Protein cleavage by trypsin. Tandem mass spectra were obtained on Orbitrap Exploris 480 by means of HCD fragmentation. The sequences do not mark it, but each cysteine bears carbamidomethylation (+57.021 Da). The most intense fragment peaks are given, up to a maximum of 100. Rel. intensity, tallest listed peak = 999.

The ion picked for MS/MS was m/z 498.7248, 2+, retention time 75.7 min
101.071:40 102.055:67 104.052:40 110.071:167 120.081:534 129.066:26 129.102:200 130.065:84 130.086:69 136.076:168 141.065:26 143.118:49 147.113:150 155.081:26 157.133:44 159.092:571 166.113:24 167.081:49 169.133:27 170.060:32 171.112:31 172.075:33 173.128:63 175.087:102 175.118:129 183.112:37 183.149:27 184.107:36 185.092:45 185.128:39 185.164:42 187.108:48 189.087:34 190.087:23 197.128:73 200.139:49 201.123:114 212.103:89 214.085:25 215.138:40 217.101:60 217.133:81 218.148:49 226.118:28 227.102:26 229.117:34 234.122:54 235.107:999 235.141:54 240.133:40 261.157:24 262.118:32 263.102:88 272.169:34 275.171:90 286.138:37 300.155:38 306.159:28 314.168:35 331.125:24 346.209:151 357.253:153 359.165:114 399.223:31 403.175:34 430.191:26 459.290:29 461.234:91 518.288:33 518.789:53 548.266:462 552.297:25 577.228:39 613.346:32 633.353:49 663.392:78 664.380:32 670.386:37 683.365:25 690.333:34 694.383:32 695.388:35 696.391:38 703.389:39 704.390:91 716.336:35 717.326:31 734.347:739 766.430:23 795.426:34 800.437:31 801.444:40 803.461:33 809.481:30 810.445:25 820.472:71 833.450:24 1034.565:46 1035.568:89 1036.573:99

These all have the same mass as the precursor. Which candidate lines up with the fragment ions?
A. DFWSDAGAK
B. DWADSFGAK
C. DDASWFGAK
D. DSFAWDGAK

Selected: A, DFWSDAGAK. Ion types: b and y; matched: 8 for A, 3 for B, 3 for C and 3 for D.

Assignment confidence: 0.99
Assignments: 101.071 is internal-AG-CO; 120.081 is imm(F); 129.066 is internal-AG; 129.102 is y1-H2O+; 130.086 is y1-NH3+; 147.113 is y1+; 159.092 is imm(W); 200.139 is y2-H2O+; 201.123 is y2-NH3+; 218.148 is y2+; 235.107 is a2+; 263.102 is b2+; 275.171 is y3+; 331.125 is internal-SDAG; 346.209 is y4+; 359.165 is y7-NH3++; 461.234 is y5+; 548.266 is y6+; 716.336 is y7-H2O+; 717.326 is y7-NH3+; 734.347 is y7+